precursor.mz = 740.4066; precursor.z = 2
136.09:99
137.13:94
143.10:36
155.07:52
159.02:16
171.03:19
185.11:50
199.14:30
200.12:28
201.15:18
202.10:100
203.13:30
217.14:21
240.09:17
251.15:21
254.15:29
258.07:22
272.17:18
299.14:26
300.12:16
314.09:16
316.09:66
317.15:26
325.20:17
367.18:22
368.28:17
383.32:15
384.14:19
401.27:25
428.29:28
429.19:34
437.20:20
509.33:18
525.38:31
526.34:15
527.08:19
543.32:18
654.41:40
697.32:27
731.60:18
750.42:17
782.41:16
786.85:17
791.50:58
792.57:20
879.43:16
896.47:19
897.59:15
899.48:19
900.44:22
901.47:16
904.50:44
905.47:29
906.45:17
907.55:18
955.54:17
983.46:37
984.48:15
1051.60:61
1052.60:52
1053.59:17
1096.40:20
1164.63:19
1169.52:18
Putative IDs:
1. SNNIFLHEGLTVK(+8) [99%]
PTMs: a heavy SILAC label on K13 | Elemental formula: C60[13C]6H106N16[15N]2O20 | Bonds covered: 9 of 12 | Order taken from the database: S1-N2, G9-T11
Annotated peaks: y(1) (155.07), b(2)-17 (185.11), b(2) (202.10), y(2) (254.15), b(3)-17 (299.14), b(3) (316.09), a(4) (401.27), b(4) (429.19), y(5) (525.38), y(6) (654.41), parent-18^2 (731.60), y(7) (791.50), y(7) 13C (792.57), y(8) (904.50), y(8) 13C (905.47), b(8) (955.54), y(9) (1051.60), y(10) (1164.63)

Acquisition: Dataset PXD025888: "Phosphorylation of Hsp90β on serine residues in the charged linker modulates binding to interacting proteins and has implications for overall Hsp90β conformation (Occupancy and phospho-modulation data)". In terms of species, the sample is from Homo sapiens. The data come from Orbitrap Fusion. Fragment m/z values are accurate only to about 0.5.